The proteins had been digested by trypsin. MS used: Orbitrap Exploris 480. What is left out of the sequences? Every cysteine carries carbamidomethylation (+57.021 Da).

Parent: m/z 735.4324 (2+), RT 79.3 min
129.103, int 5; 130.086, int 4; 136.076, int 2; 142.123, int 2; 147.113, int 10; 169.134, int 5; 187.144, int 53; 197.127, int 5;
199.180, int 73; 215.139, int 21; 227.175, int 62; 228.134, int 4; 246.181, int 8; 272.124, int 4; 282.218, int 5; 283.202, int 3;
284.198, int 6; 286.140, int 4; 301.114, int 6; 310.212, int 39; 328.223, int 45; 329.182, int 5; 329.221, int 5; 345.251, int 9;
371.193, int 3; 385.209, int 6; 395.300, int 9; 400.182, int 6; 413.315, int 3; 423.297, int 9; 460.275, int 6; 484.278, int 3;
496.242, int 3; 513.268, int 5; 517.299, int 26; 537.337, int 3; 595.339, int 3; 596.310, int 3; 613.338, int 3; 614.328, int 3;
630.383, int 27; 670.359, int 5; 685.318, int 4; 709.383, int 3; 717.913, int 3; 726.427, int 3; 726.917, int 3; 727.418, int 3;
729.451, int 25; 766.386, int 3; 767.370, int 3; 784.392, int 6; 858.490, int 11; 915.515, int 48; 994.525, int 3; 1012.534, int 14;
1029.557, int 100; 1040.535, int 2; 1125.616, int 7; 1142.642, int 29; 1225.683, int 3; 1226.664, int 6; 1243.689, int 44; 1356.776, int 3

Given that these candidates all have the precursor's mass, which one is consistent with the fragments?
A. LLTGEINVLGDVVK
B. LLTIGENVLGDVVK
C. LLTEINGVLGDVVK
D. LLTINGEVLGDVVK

LLTINGEVLGDVVK, option D. Matched b and y ions: 13 for A, 14 for B, 13 for C and 16 for D.

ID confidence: almost certain
Identified fragments: {"147.11": "y1", "246.18": "y2", "345.25": "y3", "460.28": "y4", "517.30": "y5", "630.38": "y6", "729.45": "y7", "858.49": "y8", "915.52": "y9", "1029.56": "y10", "1142.64": "y11", "1243.69": "y12", "1356.78": "y13", "227.18": "b2", "328.22": "b3", "1125.62": "b11", "129.10": "y1-H2O", "130.09": "y1-NH3", "1012.53": "y10-NH3", "1225.68": "y12-H2O", "1226.66": "y12-NH3", "613.34": "y12-H2O^2", "310.21": "b3-H2O", "423.30": "b4-H2O", "537.34": "b5-H2O", "199.18": "a2", "726.43": "parent-H2O^2", "726.92": "parent-NH3^2", "187.14": "int LT-CO", "197.13": "int LT-H2O", "215.14": "int LT", "228.13": "int IN", "272.12": "int GDV", "286.14": "int GEV", "301.11": "int NGE", "329.18": "int TIN", "371.19": "int GDVV", "385.21": "int VLGD", "400.18": "int NGEV", "727.42": "parent-NH3^2+i"}